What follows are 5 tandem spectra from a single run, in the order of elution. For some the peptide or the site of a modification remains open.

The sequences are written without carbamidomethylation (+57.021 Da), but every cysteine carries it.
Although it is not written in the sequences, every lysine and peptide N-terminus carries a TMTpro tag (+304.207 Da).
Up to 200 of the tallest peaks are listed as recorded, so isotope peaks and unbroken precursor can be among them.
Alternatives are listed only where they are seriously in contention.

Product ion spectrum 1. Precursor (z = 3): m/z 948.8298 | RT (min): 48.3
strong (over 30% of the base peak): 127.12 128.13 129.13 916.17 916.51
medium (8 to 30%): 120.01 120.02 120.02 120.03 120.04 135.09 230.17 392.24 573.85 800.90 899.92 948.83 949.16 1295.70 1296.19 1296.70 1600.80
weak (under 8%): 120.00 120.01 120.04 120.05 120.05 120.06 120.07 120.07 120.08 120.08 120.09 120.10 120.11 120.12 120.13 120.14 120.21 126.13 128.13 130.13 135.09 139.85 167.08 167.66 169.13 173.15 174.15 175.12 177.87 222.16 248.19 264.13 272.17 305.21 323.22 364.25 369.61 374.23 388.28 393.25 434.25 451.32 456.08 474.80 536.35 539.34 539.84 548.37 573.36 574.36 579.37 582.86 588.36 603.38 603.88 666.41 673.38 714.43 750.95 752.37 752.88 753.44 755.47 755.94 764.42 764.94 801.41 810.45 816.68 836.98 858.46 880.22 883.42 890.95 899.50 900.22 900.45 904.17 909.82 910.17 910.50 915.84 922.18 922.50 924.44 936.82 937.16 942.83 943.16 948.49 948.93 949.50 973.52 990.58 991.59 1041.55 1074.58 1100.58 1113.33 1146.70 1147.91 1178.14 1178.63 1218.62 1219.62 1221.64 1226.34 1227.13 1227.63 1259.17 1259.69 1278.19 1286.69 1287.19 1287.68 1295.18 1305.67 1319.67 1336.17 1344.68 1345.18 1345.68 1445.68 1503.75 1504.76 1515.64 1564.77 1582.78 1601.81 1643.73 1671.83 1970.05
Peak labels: 126.13 reporter ion, 127.12 reporter ion, 128.13 reporter ion, 128.13 reporter ion, 129.13 reporter ion, 130.13 reporter ion, 305.21 intact tag, 364.25 a1, 392.24 b1, 393.25 b1 isotope, 451.32 y1, 539.34 b5++, 539.84 b5++ isotope, 573.85 b6-H3PO4++, 574.36 b6-H3PO4++ isotope, 579.37 y2, 588.36 b3, 666.41 y3, 714.43 b9-H3PO4++, 752.37 y12++, 753.44 y4, 764.94 b10-H3PO4++, 800.90 y13++, 801.41 y13++ isotope, 810.45 y5, 836.98 b12-H3PO4++, 916.17 precursor-H3PO4+++, 916.51 precursor-H3PO4+++ isotope, 942.83 precursor-H2O+++, 943.16 precursor-H2O+++ isotope, 948.83 precursor+++, 949.16 precursor+++ isotope, 949.50 precursor+++ 2nd isotope, 973.52 y6, 1074.58 y7, 1146.70 b6-H3PO4, 1178.14 y18-H3PO4++, 1178.63 y18-H3PO4++ isotope, 1218.62 y9, 1219.62 y9 isotope, 1227.13 y18++, 1227.63 y18++ isotope, 1319.67 y10, 1503.75 y12, 1504.76 y12 isotope, 1582.78 y13-H2O, 1600.80 y13, 1601.81 y13 isotope
Candidates:
1. SPVGKS(+79.97)PPSTGSTYGSSQK (0.99)
Mods: phosphorylation on S6
Precursor error: -7.5 ppm
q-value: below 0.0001
Protein's organism: Homo sapiens
Order taken from the database: P2-V3, G4-K5, P8-S9, G11-S12

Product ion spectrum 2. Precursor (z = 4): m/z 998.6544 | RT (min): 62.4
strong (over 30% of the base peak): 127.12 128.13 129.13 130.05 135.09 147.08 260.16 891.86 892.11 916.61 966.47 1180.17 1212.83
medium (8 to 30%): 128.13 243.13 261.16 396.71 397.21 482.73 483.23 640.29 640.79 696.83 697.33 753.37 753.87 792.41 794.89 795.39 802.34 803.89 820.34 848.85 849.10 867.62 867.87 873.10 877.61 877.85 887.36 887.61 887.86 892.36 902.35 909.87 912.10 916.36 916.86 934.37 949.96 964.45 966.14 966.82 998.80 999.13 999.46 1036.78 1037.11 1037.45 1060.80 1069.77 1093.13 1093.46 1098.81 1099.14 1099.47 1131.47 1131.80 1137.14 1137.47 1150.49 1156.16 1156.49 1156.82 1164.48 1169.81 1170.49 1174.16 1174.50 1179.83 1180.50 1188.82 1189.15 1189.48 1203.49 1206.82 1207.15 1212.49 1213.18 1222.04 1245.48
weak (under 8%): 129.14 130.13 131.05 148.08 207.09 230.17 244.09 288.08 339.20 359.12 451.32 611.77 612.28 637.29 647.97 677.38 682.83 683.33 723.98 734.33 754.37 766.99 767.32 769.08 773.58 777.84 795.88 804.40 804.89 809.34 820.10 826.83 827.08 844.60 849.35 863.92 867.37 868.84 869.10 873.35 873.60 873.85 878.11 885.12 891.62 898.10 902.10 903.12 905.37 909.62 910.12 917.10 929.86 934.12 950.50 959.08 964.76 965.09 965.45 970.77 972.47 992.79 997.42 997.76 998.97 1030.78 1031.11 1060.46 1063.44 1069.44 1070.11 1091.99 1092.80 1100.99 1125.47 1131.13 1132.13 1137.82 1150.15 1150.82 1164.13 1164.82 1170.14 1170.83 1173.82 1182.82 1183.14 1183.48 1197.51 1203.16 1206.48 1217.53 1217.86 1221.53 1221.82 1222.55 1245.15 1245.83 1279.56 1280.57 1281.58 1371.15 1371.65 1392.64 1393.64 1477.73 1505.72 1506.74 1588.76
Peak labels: 127.12 reporter ion, 128.13 reporter ion, 128.13 reporter ion, 129.13 reporter ion, 129.14 reporter ion, 130.13 reporter ion, 147.08 y1, 148.08 y1 isotope, 243.13 y2-NH3, 244.09 DGA internal, 260.16 y2, 261.16 y2 isotope, 288.08 DDG internal, 339.20 b3++, 359.12 ADDG internal, 396.71 b4++, 397.21 b4++ isotope, 482.73 b6++, 483.23 b6++ isotope, 611.77 b8++, 612.28 b8++ isotope, 640.29 b9++, 640.79 b9++ isotope, 677.38 b3, 696.83 b10++, 697.33 b10++ isotope, 753.37 b11++, 753.87 b11++ isotope, 754.37 b11++ 2nd isotope, 792.41 b4, 794.89 b12-H2O++, 795.39 b12-H2O++ isotope, 803.89 b12++, 863.92 b13-NH3++, 887.36 y9-H2O, 905.37 y9, 964.45 b6, 965.45 b6 isotope, 1063.44 b24+++, 1197.51 b18-NH3++, 1279.56 b9, 1392.64 b10, 1393.64 b10 isotope, 1477.73 a11, 1505.72 b11, 1588.76 b12-H2O
Candidates:
1. TRDDGDEEGLLTHS(+79.97)EEELEHS(+79.97)QDTDADDGALQ (0.25)
2. TRDDGDEEGLLT(+79.97)HS(+79.97)EEELEHSQDTDADDGALQ (0.20)
3. TRDDGDEEGLLTHSEEELEHS(+79.97)QDT(+79.97)DADDGALQ (0.15)
4. TRDDGDEEGLLTHS(+79.97)EEELEHSQDT(+79.97)DADDGALQ (0.10)
5. something unlisted (0.30)
The fragments leave the site open.

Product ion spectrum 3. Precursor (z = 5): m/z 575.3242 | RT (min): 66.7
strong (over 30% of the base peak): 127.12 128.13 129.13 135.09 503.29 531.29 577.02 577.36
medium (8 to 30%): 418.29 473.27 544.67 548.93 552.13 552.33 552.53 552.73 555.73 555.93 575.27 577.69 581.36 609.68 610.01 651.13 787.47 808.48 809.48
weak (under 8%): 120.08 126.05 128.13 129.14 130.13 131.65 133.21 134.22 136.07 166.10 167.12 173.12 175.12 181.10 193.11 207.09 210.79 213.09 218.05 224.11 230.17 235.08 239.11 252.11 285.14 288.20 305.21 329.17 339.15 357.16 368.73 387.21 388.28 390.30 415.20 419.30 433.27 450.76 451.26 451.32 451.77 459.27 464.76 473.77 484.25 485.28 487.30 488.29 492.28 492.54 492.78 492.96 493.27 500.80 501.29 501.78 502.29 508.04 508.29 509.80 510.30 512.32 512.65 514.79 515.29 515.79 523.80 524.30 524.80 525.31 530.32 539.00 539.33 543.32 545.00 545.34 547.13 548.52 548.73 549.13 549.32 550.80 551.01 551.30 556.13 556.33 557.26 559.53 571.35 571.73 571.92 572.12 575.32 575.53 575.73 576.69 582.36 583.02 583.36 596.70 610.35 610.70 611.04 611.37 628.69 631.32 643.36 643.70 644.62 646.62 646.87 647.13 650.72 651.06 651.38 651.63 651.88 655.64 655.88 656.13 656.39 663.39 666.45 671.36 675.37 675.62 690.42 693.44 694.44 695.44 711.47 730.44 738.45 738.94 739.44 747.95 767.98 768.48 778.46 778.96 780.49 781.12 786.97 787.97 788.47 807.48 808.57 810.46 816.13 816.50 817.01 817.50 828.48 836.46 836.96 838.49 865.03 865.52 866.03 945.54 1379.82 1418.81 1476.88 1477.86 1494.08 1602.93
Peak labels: 127.12 reporter ion, 128.13 reporter ion, 128.13 reporter ion, 129.13 reporter ion, 129.14 reporter ion, 130.13 reporter ion, 136.07 immonium Y, 175.12 y1, 305.21 intact tag, 368.73 y3++, 390.30 a1, 418.29 b1, 419.30 b1 isotope, 464.76 b5-NH3++, 473.27 b5++, 473.77 b5++ isotope, 514.79 b6-H2O++, 515.29 b6-NH3++, 515.79 b6-NH3++ isotope, 523.80 b6++, 524.30 b6++ isotope, 524.80 b6++ 2nd isotope, 555.73 precursor-H3PO4^5, 555.93 precursor-H3PO4^5 isotope, 556.13 precursor-H3PO4^5 2nd isotope, 556.33 precursor-H3PO4^5 3rd isotope, 571.73 precursor-H2O^5, 571.92 precursor-NH3^5, 572.12 precursor-NH3^5 isotope, 581.36 b2, 582.36 b2 isotope, 583.36 b2 2nd isotope, 609.68 y10+++, 610.01 y10+++ isotope, 610.35 y10+++ 2nd isotope, 643.36 y11+++, 643.70 y11+++ isotope, 666.45 a3, 694.44 b3, 695.44 b3 isotope, 767.98 y8-H3PO4++, 768.48 y8-H3PO4++ isotope, 780.49 a4, 808.48 b4, 809.48 b4 isotope, 816.50 y9-H3PO4++, 817.01 y9-H3PO4++ isotope, 817.50 y9-H3PO4++ 2nd isotope, 865.03 y10-H3PO4++, 865.52 y10-H3PO4++ isotope, 866.03 y10-H3PO4++ 2nd isotope, 945.54 b5
Candidates:
1. LYINHTPPPLSKS(+79.97)KER (0.50)
2. LYINHTPPPLS(+79.97)KSKER (0.50)
The fragments leave the site open.

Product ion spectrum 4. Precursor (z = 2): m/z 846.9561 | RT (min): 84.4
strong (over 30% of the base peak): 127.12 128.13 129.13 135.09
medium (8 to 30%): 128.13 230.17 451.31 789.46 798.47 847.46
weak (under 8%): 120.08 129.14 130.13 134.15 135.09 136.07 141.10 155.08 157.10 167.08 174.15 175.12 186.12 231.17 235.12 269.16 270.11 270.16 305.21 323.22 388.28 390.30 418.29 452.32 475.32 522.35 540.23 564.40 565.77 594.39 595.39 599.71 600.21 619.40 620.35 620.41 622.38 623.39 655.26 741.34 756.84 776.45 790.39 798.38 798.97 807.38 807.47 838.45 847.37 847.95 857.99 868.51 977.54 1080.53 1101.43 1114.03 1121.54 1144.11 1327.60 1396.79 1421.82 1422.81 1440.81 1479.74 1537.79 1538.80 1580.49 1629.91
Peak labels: 120.08 immonium F, 127.12 reporter ion, 128.13 reporter ion, 128.13 reporter ion, 129.13 reporter ion, 129.14 reporter ion, 130.13 reporter ion, 134.15 reporter ion, 305.21 intact tag, 390.30 a1, 418.29 b1, 451.31 y1, 452.32 y1 isotope, 475.32 b2, 522.35 y2, 594.39 a3, 619.40 y3, 620.41 y3 isotope, 622.38 b3, 623.39 b3 isotope
Candidates:
1. IGFPS(+79.97)TSPAK (0.45)
2. IGFPSTS(+79.97)PAK (0.45)
The fragments leave the site open.

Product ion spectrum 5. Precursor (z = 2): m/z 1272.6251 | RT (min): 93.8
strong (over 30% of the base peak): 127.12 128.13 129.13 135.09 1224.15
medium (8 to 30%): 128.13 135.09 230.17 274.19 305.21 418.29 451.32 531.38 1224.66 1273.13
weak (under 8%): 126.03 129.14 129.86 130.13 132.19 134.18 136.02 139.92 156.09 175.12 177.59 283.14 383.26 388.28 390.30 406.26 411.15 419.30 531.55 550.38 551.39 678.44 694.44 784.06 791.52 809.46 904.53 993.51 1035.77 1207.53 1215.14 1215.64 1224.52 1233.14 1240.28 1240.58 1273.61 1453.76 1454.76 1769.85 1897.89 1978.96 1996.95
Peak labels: 127.12 reporter ion, 128.13 reporter ion, 128.13 reporter ion, 129.13 reporter ion, 129.14 reporter ion, 130.13 reporter ion, 305.21 intact tag, 390.30 a1, 418.29 b1, 419.30 b1 isotope, 451.32 y1, 531.38 b2, 550.38 y2, 551.39 y2 isotope, 678.44 y3, 694.44 b3, 791.52 y4, 809.46 b4, 993.51 b6-H3PO4, 1453.76 y10, 1454.76 y10 isotope
Candidates:
1. IIYDS(+79.97)DSESEETLQVK (0.90)
Mods: phosphorylation on S5
Precursor error: -7.2 ppm
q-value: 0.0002
Protein's organism: Homo sapiens
Order taken from the database: S5-D6, S7-T12

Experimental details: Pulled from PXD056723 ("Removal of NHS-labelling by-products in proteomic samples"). The study's record names Homo sapiens and Bos taurus. Tryptic digests labelled with TMTpro, quenched/treated with Tris, hydroxylamine or methylamine (or methanol, ammonium hydroxide for protein mix, 3 h); channels pooled and phosphopeptides enriched with magnetic Zr IMAC beads; LC-MS/MS on Orbitrap Ascend. Sample conditions: strain: Expi293; material: cell line tryptic peptides; treatment: pooled quench conditions; extract: phosphopeptide enriched (Zr IMAC); pooled channels: Tris, hydroxylamine, methylamine quench. The digestion used trypsin. Fragment spectra were generated by HCD and measured on Orbitrap Ascend.